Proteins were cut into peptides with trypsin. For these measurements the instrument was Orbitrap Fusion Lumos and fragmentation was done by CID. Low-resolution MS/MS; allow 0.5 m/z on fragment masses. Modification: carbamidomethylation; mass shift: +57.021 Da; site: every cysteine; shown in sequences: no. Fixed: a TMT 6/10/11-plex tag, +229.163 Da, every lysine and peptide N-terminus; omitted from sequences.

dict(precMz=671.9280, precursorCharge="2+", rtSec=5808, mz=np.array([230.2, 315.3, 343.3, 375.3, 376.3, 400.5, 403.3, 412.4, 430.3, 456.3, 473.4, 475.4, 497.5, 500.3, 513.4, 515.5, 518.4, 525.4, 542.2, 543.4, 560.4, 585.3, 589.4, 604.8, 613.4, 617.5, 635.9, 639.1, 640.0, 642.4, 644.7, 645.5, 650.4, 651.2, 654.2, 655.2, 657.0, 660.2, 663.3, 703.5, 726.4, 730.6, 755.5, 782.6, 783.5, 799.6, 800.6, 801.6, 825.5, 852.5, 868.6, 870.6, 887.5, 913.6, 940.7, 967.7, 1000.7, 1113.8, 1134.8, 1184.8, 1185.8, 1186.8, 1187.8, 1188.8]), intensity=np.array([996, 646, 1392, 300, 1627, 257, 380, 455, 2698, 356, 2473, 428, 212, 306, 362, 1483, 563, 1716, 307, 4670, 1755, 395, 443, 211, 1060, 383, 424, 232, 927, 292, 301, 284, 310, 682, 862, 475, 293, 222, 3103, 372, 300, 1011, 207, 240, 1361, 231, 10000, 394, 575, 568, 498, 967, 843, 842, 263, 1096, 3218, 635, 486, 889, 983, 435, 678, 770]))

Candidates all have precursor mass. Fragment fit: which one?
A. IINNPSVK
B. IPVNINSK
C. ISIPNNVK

C, i.e. ISIPNNVK.

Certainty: 99%
What each peak is:
* 315.3 = a1
* 343.3 = b1
* 376.3 = y1
* 412.4 = b2-H2O
* 430.3 = b2
* 475.4 = y2
* 515.5 = a3
* 525.4 = b3-H2O
* 543.4 = b3
* 589.4 = y3
* 663.3 = p-H2O++
* 703.5 = y4
* 782.6 = y5-H2O
* 783.5 = y5-NH3
* 800.6 = y5
* 801.6 = y5 M+1
* 868.6 = b6
* 913.6 = y6
* 967.7 = b7
* 1000.7 = y7